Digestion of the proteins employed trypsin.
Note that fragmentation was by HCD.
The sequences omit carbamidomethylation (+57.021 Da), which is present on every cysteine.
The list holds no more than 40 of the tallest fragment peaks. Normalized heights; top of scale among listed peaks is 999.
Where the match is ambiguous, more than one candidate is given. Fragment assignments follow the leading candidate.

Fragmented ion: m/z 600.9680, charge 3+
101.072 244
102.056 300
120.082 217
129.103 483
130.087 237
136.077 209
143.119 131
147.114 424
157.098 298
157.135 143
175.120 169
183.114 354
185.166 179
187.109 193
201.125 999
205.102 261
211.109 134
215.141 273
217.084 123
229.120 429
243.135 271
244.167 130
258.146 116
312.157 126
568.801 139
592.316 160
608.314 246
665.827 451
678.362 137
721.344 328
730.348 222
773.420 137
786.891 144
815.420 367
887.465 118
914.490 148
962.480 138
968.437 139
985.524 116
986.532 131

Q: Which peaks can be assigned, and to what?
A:
* 101.072 = imm Q
* 102.056 = a1
* 120.082 = imm F
* 129.103 = y1-H2O
* 130.087 = y1-NH3
* 147.114 = y1
* 201.125 = a2
* 211.109 = b2-H2O
* 215.141 = int(IE-CO)
* 217.084 = int(N(deam)T)
* 229.120 = b2
* 243.135 = int(IE)
* 258.146 = y2-NH3
* 608.314 = y10 2+
* 665.827 = y11 2+
* 678.362 = y5
* 721.344 = y12-H2O 2+
* 730.348 = y12 2+
* 786.891 = y13 2+
* 815.420 = y6
* 914.490 = y7
* 985.524 = y8
* 986.532 = y8 M+1

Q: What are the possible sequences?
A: EVIEN(deam)TEAVHQQFQK
Confidence in the match: 99%